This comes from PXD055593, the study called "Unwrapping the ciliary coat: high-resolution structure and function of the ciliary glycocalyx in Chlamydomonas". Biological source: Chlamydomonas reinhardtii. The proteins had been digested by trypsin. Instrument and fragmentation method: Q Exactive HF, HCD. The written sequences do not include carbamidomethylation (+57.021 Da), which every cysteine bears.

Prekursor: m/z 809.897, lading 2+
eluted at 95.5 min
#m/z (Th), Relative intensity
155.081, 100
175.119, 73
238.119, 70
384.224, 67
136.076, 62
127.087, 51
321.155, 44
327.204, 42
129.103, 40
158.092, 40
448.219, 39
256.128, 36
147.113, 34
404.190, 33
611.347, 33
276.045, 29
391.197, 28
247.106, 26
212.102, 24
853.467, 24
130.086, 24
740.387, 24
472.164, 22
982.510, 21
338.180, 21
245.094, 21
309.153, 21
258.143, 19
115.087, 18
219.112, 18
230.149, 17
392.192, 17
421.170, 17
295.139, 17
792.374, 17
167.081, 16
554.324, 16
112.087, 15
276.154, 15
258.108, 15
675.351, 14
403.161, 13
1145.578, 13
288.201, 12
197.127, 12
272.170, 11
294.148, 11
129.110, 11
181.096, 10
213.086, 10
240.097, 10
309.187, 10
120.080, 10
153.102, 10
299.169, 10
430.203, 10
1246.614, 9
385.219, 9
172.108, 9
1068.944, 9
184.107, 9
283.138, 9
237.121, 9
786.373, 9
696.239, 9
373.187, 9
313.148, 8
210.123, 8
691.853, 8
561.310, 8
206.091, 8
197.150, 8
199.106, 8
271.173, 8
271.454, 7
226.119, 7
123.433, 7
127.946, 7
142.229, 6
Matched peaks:
147.113 y1
294.148 y2
391.197 y3
448.219 y4
561.310 y5
675.351 y7
155.081 b2
309.153 b4
129.103 y1-H2O
130.086 y1-NH3
230.149 y2-CH4SO
327.204 y3-CH4SO
373.187 y3-H2O
384.224 y4-CH4SO
611.347 y7-CH4SO
786.373 y8-H2O
1145.578 y11-CH4SO
392.192 b5-H2O
127.087 a2
212.102 internal GPG
238.119 internal PGT-H2O
256.128 internal PGT
313.148 internal GPGT
136.076 imm Y
Candidate: PGPGTYELEGGLGPM(+15.99)K [very high, 99%]
Taxon: Chlamydomonas reinhardtii | Termini: one end was not made by the enzyme | Order not shown by the fragments: P1-G2, P3-G4, T5-E9